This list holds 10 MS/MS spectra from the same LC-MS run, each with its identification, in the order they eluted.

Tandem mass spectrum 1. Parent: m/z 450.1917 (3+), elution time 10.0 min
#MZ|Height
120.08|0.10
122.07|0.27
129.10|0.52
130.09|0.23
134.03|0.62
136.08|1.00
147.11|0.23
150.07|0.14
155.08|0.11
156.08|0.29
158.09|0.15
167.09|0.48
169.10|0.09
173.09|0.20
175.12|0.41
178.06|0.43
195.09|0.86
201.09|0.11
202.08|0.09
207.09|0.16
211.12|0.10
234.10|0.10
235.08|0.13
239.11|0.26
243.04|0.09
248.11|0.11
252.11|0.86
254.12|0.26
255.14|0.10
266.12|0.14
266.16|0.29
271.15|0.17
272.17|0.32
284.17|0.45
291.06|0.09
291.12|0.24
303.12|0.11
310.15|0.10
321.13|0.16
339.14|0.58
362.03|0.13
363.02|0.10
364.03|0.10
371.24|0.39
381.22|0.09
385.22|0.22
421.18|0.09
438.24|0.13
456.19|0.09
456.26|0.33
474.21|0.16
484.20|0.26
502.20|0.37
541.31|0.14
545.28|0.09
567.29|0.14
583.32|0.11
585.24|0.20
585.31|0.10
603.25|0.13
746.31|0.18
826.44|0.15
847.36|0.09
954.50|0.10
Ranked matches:
#1 HNSYTC[+58.0055]EATHK (highly likely)
Marked peaks: 136.08 immonium Y, 252.11 b(2), 339.14 b(3), 129.10 y(1)-H2O, 284.17 y(2), 502.20 b(4), 456.26 y(4), 266.16 y(2)-H2O, 484.20 b(4)-H2O, 147.11 y(1), 130.09 y(1)-NH3, 385.22 y(3), 585.24 b(5)-H2O, 746.31 y(6), 321.13 b(3)-H2O, 474.21 a(4), 567.29 y(5)-H2O, 603.25 b(5), 235.08 b(2)-NH3, 438.24 y(4)-H2O, 234.10 b(2)-H2O, 310.15 int(ATH), 847.36 y(7)

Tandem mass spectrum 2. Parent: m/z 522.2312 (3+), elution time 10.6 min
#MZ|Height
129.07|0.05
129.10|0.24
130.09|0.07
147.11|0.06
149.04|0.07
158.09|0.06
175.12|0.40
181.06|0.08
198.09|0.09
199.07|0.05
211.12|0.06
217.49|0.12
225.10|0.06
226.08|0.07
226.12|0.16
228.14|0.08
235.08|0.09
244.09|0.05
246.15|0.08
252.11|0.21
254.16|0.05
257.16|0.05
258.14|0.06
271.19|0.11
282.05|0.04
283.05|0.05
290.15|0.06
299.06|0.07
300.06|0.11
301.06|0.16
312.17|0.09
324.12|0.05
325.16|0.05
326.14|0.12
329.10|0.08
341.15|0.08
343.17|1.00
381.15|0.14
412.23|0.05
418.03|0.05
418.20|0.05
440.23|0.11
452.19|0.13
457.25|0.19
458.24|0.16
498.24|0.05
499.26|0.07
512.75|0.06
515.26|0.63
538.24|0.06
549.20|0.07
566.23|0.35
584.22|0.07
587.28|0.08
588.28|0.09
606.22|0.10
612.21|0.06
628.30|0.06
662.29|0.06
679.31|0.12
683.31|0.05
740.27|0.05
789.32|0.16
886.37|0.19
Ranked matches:
#1 NHEANLPC[+58.0055]ESHQK (highly likely)
Marked peaks: 566.23 b(5), 129.10 y(1)-H2O, 252.11 b(2), 886.37 y(7), 789.32 y(6), 381.15 b(3), 452.19 b(4), 679.31 b(6), 235.08 b(2)-NH3, 130.09 y(1)-NH3, 499.26 y(4), 549.20 b(5)-NH3, 147.11 y(1), 258.14 y(2)-NH3, 662.29 b(6)-NH3, 612.21 int(PC[+58.0055]ESH), 628.30 y(5), 538.24 a(5), 412.23 y(3), 740.27 int(PC[+58.0055]ESHQ), 257.16 y(2)-H2O

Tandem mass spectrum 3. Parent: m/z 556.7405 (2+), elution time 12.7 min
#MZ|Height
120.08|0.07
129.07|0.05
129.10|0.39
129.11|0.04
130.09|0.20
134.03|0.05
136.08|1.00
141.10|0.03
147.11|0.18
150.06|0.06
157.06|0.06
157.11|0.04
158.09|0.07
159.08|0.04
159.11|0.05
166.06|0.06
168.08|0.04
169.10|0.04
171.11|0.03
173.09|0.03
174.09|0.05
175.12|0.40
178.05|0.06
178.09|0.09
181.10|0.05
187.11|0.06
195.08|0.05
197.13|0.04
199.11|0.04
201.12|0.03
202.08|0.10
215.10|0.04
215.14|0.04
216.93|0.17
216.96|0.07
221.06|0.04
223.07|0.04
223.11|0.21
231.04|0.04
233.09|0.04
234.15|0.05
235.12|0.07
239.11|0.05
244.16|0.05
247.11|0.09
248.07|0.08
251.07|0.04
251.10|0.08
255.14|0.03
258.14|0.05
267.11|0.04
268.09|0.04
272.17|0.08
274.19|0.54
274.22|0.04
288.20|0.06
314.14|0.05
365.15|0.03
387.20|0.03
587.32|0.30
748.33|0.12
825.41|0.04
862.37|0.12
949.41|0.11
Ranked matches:
#1 YSNC[+58.0055]PTDVR (highly likely)
Marked peaks: 136.08 immonium Y, 274.19 y(2), 175.12 y(1), 587.32 y(5), 223.11 a(2), 748.33 y(6), 862.37 y(7), 949.41 y(8), 202.08 int(SN), 251.10 b(2), 158.09 y(1)-NH3, 187.11 int(DV-CO), 181.10 int(PT-H2O), 174.09 int(SN-CO), 314.14 int(PTD), 233.09 b(2)-H2O, 199.11 int(PT), 215.10 int(DV), 129.11 immonium R, 157.11 y(1)-H2O, 365.15 b(3), 171.11 int(PT-CO)

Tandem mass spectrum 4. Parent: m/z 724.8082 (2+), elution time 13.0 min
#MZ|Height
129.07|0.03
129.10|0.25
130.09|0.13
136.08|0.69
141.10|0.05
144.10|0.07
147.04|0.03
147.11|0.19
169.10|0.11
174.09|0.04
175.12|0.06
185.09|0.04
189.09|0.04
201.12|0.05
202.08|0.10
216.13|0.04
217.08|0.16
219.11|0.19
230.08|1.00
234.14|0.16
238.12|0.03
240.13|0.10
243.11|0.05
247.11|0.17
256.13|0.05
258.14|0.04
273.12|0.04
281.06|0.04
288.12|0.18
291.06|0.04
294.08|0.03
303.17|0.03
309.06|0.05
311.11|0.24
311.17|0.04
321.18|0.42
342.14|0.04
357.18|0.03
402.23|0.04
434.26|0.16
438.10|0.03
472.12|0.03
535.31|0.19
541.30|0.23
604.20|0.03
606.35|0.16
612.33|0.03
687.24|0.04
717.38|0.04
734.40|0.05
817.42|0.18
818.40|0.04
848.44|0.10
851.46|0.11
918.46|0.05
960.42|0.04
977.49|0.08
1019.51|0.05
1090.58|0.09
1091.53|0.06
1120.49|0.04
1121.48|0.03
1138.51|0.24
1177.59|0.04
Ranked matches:
#1 YM[+15.9949]C[+58.0055]ENQATISSK (highly likely)
Marked peaks: 136.08 immonium Y, 321.18 y(3), 129.10 y(1)-H2O, 1138.51 y(10), 311.11 b(2), 147.11 y(1), 535.31 y(5), 247.11 b(2)-CH4SO, 434.26 y(4), 606.35 y(6), 234.14 y(2), 130.09 y(1)-NH3, 848.44 y(8), 977.49 y(9), 734.40 y(7), 309.06 int(M[+15.9949]C[+58.0055]), 243.11 int(NQ), 201.12 int(IS), 216.13 y(2)-H2O, 717.38 y(7)-NH3, 281.06 int(M[+15.9949]C[+58.0055]-CO), 291.06 int(C[+58.0055]E), 1120.49 y(10)-H2O, 472.12 b(3), 438.10 int(M[+15.9949]C[+58.0055]E), 303.17 y(3)-H2O, 1121.48 y(10)-NH3
Likely also present: SEAAPAAPAAAPPAEK [z=2] - 217.08 b(2), 288.12 b(3), 541.30 y(5), 612.33 y(6), 851.46 y(9)

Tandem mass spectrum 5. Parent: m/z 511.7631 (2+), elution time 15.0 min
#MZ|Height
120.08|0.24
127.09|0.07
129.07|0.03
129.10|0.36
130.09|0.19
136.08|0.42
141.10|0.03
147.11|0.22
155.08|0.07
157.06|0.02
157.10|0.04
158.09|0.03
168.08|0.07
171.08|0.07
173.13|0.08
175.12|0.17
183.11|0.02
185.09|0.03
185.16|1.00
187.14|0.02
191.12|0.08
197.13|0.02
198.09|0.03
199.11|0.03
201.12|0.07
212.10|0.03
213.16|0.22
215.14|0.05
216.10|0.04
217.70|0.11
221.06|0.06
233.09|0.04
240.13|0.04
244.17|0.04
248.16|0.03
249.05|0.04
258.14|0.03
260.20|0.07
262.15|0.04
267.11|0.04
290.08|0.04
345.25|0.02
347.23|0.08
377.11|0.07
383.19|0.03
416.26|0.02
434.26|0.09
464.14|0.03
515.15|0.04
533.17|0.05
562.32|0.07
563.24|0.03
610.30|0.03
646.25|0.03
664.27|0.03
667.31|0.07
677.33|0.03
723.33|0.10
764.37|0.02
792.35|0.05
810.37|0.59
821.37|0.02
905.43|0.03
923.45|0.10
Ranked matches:
#1 VLSC[+58.0055]QSSLK (highly likely)
Marked peaks: 185.16 a(2), 810.37 y(7), 129.10 y(1)-H2O, 213.16 b(2), 147.11 y(1), 130.09 y(1)-NH3, 923.45 y(8), 723.33 y(6), 434.26 y(4), 173.13 int(LS-CO), 347.23 y(3), 377.11 int(SC[+58.0055]Q), 260.20 y(2), 201.12 int(LS), 562.32 y(5), 221.06 int(SC[+58.0055]-CO), 792.35 y(7)-H2O, 249.05 int(SC[+58.0055]), 216.10 int(QS), 290.08 int(C[+58.0055]Q), 464.14 int(SC[+58.0055]QS), 198.09 int(QS-H2O), 905.43 y(8)-H2O, 183.11 int(LS-H2O)

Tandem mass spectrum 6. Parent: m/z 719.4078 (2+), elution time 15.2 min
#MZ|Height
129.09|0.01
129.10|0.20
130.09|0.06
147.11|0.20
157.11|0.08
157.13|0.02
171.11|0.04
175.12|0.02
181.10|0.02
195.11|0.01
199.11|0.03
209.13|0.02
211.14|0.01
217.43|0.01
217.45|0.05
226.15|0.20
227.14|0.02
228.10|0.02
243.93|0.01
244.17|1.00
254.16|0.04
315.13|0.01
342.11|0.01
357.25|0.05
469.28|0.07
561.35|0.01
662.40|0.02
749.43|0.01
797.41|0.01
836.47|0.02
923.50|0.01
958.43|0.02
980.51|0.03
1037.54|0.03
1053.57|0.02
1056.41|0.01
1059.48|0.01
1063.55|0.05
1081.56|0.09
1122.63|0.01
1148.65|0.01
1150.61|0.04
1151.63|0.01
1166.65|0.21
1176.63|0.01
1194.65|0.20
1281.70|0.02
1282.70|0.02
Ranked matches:
#1 RPPPLTSSSGTLPK (almost certain)
Mods: none | Residues whose order the peaks leave open: P3-L5
Marked peaks: 244.17 y(2), 1166.65 y(12)-H2O, 226.15 y(2)-H2O, 1194.65 b(12), 147.11 y(1), 129.10 y(1)-H2O, 1081.56 b(11), 130.09 y(1)-NH3, 357.25 y(3), 1063.55 b(11)-H2O, 254.16 b(2), 980.51 b(10), 662.40 b(6), 1053.57 a(11), 1282.70 y(13) M+1, 1281.70 y(13), 836.47 b(8), 227.14 y(2)-NH3, 1176.63 b(12)-H2O, 561.35 b(5), 923.50 b(9), 749.43 b(7), 211.14 int(PL), 195.11 int(PP)

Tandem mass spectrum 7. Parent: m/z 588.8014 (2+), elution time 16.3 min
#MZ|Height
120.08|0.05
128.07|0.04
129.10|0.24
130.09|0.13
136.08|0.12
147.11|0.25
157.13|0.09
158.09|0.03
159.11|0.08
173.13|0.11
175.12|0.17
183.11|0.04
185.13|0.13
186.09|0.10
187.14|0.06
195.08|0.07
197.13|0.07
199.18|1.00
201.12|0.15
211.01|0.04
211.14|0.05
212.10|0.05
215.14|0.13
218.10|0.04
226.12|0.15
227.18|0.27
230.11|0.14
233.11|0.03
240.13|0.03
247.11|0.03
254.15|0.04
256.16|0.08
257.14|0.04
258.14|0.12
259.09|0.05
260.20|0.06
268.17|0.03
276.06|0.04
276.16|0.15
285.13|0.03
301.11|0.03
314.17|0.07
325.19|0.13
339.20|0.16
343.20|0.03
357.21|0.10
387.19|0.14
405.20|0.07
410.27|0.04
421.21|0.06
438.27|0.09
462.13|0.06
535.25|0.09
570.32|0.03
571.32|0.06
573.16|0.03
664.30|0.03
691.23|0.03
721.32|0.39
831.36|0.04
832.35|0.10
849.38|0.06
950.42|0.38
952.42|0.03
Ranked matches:
#1 LITQGENC[+58.0055]IK (highly likely)
Marked peaks: 199.18 a(2), 721.32 y(6), 950.42 y(8), 227.18 b(2), 147.11 y(1), 129.10 y(1)-H2O, 230.11 int(TQ), 325.19 int(ITQ-H2O), 130.09 y(1)-NH3, 215.14 int(IT), 832.35 y(7)-NH3, 186.09 int(QG), 535.25 y(4), 438.27 b(4)-H2O, 197.13 int(IT-H2O), 260.20 y(2), 187.14 int(IT-CO), 462.13 int(GENC[+58.0055]), 421.21 y(3), 849.38 y(7), 212.10 int(TQ-H2O), 276.06 int(NC[+58.0055]), 831.36 y(7)-H2O, 343.20 int(ITQ), 664.30 y(5), 158.09 int(QG-CO), 301.11 int(GEN)

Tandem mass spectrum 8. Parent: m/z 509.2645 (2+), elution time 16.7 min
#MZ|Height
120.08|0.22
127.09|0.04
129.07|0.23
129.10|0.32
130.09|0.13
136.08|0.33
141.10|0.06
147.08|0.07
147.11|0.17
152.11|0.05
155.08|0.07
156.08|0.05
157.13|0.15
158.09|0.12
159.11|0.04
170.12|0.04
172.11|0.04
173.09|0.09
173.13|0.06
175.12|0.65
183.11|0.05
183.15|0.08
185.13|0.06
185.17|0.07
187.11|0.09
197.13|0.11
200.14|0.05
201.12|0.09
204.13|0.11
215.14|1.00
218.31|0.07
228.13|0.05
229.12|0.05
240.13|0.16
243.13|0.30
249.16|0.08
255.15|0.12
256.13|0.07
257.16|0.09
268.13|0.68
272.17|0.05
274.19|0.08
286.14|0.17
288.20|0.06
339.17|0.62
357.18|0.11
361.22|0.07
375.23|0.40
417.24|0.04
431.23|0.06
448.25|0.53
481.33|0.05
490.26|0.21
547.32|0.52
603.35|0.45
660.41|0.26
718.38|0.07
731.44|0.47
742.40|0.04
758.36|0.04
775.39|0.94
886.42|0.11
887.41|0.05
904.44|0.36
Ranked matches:
#1 LEGDLDTVR (almost certain)
Mods: none | Residues whose order the peaks leave open: none
Marked peaks: 215.14 a(2), 775.39 y(7), 175.12 y(1), 603.35 y(5), 375.23 y(3), 904.44 y(8), 243.13 b(2), 490.26 y(4), 286.14 int(GDL), 158.09 y(1)-NH3, 886.42 y(8)-H2O, 257.16 y(2)-NH3, 201.12 int(TV), 274.19 y(2), 718.38 y(6), 173.13 int(TV-CO), 183.11 int(TV-H2O), 887.41 y(8)-NH3, 229.12 int(DL), 758.36 y(7)-NH3

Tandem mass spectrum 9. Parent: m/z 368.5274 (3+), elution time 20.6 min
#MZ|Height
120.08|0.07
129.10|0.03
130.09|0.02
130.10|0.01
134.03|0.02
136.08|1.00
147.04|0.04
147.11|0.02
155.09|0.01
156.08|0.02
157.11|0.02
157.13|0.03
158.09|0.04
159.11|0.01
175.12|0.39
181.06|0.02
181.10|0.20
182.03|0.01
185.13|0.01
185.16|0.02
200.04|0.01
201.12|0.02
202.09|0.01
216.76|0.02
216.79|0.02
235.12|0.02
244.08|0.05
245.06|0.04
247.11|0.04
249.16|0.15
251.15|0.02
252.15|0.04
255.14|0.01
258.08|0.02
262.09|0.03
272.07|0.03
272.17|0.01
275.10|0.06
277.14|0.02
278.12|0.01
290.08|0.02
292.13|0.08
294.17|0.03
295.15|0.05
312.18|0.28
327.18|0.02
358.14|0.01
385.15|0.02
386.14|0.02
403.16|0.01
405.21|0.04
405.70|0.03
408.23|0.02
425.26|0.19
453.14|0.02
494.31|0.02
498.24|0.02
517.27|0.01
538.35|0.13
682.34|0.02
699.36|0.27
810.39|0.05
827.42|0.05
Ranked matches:
#1 LYQC[+58.0055]LLHR (highly likely)
Marked peaks: 136.08 immonium Y, 175.12 y(1), 312.18 y(2), 699.36 y(5), 425.26 y(3), 249.16 a(2), 538.35 y(4), 292.13 int(YQ), 810.39 y(6)-NH3, 295.15 y(2)-NH3, 827.42 y(6), 405.21 b(3), 158.09 y(1)-NH3, 405.70 y(6)-NH3^2, 262.09 int(QC[+58.0055]-CO), 294.17 y(2)-H2O, 290.08 int(QC[+58.0055]), 251.15 int(LH), 408.23 y(3)-NH3, 682.34 y(5)-NH3, 453.14 int(YQC[+58.0055]), 157.11 y(1)-H2O, 403.16 int(QC[+58.0055]L)

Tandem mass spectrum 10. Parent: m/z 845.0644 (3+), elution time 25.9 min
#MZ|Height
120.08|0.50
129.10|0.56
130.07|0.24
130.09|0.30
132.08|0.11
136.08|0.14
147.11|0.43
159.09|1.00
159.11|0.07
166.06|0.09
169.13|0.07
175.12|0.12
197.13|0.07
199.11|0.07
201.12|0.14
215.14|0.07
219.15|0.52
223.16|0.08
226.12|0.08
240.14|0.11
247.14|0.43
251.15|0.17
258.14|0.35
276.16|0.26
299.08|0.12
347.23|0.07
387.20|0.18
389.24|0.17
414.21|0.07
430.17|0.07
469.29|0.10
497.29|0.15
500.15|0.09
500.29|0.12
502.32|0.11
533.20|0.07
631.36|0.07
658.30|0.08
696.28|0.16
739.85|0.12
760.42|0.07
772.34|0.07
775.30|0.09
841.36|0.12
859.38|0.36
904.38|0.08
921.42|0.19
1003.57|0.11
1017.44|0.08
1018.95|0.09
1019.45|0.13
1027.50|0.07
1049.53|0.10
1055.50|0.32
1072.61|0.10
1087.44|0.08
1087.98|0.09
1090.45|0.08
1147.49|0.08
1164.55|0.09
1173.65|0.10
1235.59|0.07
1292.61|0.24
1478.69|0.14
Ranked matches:
#1 FVIHC[+58.0055]NSPVWGADKC[+58.0055]EELLEK (highly likely)
Marked peaks: 159.09 immonium W, 129.10 y(1)-H2O, 219.15 a(2), 120.08 immonium F, 247.14 b(2), 147.11 y(1), 859.38 b(7), 258.14 y(2)-H2O, 1055.50 b(9), 130.09 y(1)-NH3, 276.16 y(2), 1292.61 y(11), 921.42 y(7), 389.24 y(3), 251.15 int(IH), 497.29 b(4), 1478.69 y(12), 1019.45 y(17)^2 M+1, 739.85 y(12)^2, 841.36 b(7)-H2O, 299.08 int(HC[+58.0055]), 502.32 y(4), 1049.53 y(8), 469.29 a(4), 500.15 int(HC[+58.0055]NS), 1018.95 y(17)^2, 1164.55 y(9), 658.30 b(5), 223.16 int(IH-CO), 169.13 int(PV-CO), 631.36 y(5), 772.34 b(6), 533.20 int(C[+58.0055]EEL), 1235.59 y(10), 1027.50 a(9), 430.17 int(WGAD), 197.13 int(PV), 414.21 int(VWGA)

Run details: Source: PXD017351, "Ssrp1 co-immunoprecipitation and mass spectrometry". Derived from Mus musculus. The sample: strain: E14 embryonic stem cells; material: cells; treatment: control: 3HA tag only (empty pCAG-3HA); extract: anti-HA immunoprecipitation. The digest was prepared with trypsin. The spectra come from Q Exactive, and fragmentation was by HCD.